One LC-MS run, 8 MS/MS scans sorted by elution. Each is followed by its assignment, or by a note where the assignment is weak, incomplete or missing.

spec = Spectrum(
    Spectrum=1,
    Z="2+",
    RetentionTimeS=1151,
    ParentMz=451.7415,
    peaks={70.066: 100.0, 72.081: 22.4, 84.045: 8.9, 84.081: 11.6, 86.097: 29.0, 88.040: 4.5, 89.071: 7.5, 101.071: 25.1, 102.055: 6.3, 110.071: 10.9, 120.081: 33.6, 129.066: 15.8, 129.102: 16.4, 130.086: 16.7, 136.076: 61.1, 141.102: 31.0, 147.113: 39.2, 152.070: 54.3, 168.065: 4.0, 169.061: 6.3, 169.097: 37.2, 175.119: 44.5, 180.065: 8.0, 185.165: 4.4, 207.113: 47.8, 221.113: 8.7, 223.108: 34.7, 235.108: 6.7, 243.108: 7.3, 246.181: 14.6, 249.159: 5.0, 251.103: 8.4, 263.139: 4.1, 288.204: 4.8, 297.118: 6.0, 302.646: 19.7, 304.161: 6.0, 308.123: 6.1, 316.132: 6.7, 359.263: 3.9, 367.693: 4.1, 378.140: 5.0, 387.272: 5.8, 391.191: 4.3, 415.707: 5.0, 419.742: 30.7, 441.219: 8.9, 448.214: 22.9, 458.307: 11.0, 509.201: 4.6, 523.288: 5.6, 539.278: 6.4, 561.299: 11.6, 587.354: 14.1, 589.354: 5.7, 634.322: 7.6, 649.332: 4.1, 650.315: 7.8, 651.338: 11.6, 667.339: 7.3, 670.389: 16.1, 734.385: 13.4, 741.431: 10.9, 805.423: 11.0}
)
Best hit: PAM(ox)EAVIR, 0.99
Chemical formula: C38H67N11O12S | Monoisotopic mass: 901.4691 Da | Bond coverage: 7 of 7 | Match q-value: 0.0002 | Organism: Bos taurus
Peak annotations:
y1	175.119
y2	288.204
y3	387.272
y4	458.307
y5	587.354
y6	734.385
y6++	367.693
y7	805.423
b2	169.097
b3	316.132
y6-CH4SO	670.389
a2	141.102
precursor-CH4SO++	419.742
Imm-P	70.066
Imm-V	72.081
Imm-E-H2O	84.045
Imm-L/I	86.097
Imm-E	102.055

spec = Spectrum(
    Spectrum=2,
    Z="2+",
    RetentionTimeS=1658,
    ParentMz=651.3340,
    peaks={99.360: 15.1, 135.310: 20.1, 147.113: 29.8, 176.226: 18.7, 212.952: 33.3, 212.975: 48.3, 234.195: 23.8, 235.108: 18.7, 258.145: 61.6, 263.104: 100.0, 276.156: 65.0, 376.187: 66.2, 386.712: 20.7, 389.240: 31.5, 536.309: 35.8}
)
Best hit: FDQVM(ox)KFIEK isolated at M+1, 0.99
Chemical formula: C60H93N13O17S | Monoisotopic mass: 1299.6533 Da | Bond coverage: 5 of 9 | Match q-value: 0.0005 | Organism: Bos taurus
Peak annotations:
y1	147.113
y2	276.156
y3	389.240
y4	536.309
b2	263.104
y2-H2O	258.145
a2	235.108

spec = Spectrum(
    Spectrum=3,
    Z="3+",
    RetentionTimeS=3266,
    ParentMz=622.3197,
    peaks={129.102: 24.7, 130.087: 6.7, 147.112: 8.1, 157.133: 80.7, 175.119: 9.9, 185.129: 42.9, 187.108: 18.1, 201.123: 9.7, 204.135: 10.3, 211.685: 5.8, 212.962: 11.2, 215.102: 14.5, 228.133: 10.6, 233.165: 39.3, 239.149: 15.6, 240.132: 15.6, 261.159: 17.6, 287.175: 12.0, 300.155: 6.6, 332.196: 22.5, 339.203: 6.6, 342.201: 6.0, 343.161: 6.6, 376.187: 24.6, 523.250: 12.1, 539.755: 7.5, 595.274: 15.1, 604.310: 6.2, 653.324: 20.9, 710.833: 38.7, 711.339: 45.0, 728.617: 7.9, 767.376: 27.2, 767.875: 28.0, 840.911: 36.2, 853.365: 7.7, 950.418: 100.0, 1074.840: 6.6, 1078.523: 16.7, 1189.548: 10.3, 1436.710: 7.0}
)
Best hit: ALFLDVQKPSQDEW(kyn)GK, 0.85
Chemical formula: C84H129N21O27 | Monoisotopic mass: 1863.9367 Da | Bond coverage: 10 of 15 | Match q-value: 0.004
Peak annotations:
y1	147.112
y2	204.135
y4	523.250
y7	853.365
y8	950.418
y9	1078.523
y9++	539.755
y11++	653.324
y12++	710.833
y13++	767.376
y14++	840.911
b2	185.129
b3	332.196
y1-H2O	129.102
y1-NH3	130.087
y2-NH3	187.108
y10-NH3	1189.548
y10-NH3++	595.274
a2	157.133
int DV	215.102
int VQ	228.133
int LF-CO	233.165
int LF	261.159
int DVQ	343.161
int FLD	376.187
y12++ isotope	711.339
y13++ isotope	767.875

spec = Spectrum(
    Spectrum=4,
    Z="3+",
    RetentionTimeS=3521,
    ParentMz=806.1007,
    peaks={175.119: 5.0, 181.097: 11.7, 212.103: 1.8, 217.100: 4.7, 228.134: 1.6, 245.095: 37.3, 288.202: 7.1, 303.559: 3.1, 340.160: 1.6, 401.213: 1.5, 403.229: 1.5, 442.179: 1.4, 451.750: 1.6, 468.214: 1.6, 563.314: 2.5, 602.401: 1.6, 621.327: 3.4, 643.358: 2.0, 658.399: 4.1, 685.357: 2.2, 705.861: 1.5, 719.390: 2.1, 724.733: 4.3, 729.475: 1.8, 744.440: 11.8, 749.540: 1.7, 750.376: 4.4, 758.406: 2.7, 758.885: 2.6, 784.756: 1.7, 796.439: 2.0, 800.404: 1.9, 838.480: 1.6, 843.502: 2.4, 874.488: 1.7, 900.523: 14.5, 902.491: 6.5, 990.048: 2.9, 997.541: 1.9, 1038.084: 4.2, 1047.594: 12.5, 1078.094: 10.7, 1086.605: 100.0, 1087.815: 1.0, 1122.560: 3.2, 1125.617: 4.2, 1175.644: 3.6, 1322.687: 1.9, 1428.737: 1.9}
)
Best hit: PM(ox)PPRPPLPNQQFGVSLQQLR, 0.95
Chemical formula: C108H174N32O29S | Monoisotopic mass: 2415.2845 Da | Bond coverage: 10 of 20 | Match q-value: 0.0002 | Organism: Bos taurus
Peak annotations:
y1	175.119
y2	288.202
y6	744.440
y7	843.502
y8	900.523
y9	1047.594
y10	1175.644
y18++	1038.084
y19++	1086.605
b2	245.095
b8	902.491
b8++	451.750
b11++	621.327
b12++	685.357
b13++	758.885
y11-H2O++	643.358
y19-NH3++	1078.094
b2-CH4SO	181.097
b13-NH3++	750.376
a2	217.100
int PN	212.103
int PNQ	340.160
int PPRPPL	658.399

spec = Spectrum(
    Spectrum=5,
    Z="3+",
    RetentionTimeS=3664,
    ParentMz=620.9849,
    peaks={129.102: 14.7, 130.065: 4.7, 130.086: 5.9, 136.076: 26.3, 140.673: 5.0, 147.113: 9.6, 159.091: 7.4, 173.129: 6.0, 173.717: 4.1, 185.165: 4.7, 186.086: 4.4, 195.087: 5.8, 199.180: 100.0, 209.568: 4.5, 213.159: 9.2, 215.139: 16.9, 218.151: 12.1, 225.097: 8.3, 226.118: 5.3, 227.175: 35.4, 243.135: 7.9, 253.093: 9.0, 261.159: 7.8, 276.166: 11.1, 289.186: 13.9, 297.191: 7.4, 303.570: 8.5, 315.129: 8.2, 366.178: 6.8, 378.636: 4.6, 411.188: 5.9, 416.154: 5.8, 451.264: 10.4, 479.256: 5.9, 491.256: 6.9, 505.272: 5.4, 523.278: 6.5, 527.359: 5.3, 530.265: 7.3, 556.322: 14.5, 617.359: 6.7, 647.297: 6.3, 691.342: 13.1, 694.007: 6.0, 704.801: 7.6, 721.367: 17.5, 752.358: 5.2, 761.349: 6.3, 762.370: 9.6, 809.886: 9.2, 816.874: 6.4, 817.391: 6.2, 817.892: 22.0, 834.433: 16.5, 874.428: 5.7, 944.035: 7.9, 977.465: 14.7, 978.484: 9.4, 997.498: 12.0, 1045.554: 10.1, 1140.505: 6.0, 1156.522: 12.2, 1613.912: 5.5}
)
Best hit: LIILDH(ox)YSQASEWAAK, 0.55
Peak annotations:
y1	147.113
y2	218.151
y3	289.186
y6	691.342
y7	762.370
y9	977.465
y11++	647.297
y12++	704.801
y13++	761.349
y14++	817.892
y15++	874.428
b2	227.175
y1-H2O	129.102
y1-NH3	130.086
y13-H2O++	752.358
a2	199.180
Imm-Y	136.076
Imm-W	159.091

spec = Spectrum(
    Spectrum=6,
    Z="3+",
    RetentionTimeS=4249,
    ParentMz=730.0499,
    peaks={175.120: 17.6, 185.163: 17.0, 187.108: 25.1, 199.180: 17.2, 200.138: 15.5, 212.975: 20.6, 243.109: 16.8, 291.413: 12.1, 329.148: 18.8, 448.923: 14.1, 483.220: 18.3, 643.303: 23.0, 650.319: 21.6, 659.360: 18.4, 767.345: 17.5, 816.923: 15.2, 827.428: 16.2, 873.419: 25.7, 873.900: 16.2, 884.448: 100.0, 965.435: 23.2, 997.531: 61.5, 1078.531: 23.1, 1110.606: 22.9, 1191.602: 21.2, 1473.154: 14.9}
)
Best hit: GHLDNISNNLLIGAIN(-nh3)VENGK, 0.20; alternatively GHLDNISNNLLIGAINVEN(-nh3)GK, 0.20
Peak annotations for the first candidate:
y6	643.303
y8	827.428
y9	884.448
y10	997.531
y11	1110.606
b6	650.319
b9	965.435
b9++	483.220
b10	1078.531
b11	1191.602
y2-NH3	187.108

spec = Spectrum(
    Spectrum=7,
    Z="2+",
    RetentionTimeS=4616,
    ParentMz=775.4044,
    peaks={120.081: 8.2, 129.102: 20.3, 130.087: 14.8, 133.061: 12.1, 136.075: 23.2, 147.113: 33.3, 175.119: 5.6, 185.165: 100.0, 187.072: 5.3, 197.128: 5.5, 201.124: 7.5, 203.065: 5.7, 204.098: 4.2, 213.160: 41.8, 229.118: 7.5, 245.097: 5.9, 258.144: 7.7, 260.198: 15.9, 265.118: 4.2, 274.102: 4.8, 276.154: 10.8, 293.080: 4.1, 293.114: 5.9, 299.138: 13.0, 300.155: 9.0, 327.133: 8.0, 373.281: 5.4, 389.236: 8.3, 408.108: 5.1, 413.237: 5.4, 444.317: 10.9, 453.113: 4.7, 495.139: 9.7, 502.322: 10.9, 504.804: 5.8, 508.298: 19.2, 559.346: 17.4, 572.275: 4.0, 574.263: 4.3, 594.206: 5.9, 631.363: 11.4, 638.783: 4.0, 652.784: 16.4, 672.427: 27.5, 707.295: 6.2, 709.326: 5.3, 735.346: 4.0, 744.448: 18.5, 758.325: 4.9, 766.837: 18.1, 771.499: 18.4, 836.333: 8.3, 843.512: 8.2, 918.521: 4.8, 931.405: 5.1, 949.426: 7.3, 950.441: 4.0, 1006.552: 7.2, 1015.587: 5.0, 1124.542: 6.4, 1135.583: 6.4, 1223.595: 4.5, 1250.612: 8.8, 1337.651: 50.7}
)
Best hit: LVSDEM(diox)VLELIEK, 0.90
Chemical formula: C67H116N14O25S | Monoisotopic mass: 1548.7957 Da | Bond coverage: 11 of 12 | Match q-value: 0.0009 | Organism: Bos taurus
Peak annotations:
y1	147.113
y2	276.154
y3	389.236
y4	502.322
y5	631.363
y6	744.448
y7	843.512
y8	1006.552
y9	1135.583
y10	1250.612
y11	1337.651
b2	213.160
b6	707.295
y1-H2O	129.102
y1-NH3	130.087
y2-H2O	258.144
a2	185.165
int SD	203.065
int EM(diox)	293.080
int DEM(diox)	408.108
int SDEM(diox)	495.139

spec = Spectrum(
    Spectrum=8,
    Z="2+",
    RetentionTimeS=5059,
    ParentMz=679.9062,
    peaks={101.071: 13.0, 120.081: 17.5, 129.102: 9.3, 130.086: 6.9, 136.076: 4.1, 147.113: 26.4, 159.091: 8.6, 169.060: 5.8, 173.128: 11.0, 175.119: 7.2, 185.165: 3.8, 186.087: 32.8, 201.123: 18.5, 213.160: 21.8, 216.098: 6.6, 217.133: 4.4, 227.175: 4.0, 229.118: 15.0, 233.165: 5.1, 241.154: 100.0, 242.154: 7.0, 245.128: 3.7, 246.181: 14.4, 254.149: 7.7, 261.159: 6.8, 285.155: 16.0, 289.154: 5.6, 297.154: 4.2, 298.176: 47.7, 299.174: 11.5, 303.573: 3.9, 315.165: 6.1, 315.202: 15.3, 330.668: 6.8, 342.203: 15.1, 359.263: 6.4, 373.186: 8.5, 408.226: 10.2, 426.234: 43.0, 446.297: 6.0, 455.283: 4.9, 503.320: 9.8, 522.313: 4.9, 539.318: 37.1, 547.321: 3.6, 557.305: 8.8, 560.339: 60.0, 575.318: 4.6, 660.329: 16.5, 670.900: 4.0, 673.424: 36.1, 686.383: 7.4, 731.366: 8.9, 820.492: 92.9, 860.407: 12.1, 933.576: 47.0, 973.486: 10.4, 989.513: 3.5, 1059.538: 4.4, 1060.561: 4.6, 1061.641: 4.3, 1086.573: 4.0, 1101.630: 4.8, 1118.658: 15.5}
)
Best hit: (fo)-LVGQIFLGGSIVK, 0.90
Chemical formula: C64H107N15O17 | Monoisotopic mass: 1357.7969 Da | Bond coverage: 11 of 12 | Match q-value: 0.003 | Organism: Bos taurus
Peak annotations:
y1	147.113
y2	246.181
y3	359.263
y4	446.297
y5	503.320
y6	560.339
y7	673.424
y8	820.492
y9	933.576
y10	1061.641
y11	1118.658
b2	241.154
b3	298.176
b4	426.234
b5	539.318
b6	686.383
y1-H2O	129.102
y1-NH3	130.086
y10-H2O++	522.313
y11-NH3	1101.630
b4-H2O	408.226
a2	213.160
precursor-H2O++	670.900
int SI-CO	173.128
int GQ	186.087
int SI	201.123
int IF-CO	233.165
int IF	261.159
int VGQ	285.155
int GQI	299.174
int LGGS	315.165
Imm-Q	101.071
Imm-F	120.081

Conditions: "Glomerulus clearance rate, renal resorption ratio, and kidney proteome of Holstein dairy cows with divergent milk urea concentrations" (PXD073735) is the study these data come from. The sample was prepared from Bos taurus. Digestion: trypsin. Data were collected on Q Exactive HF.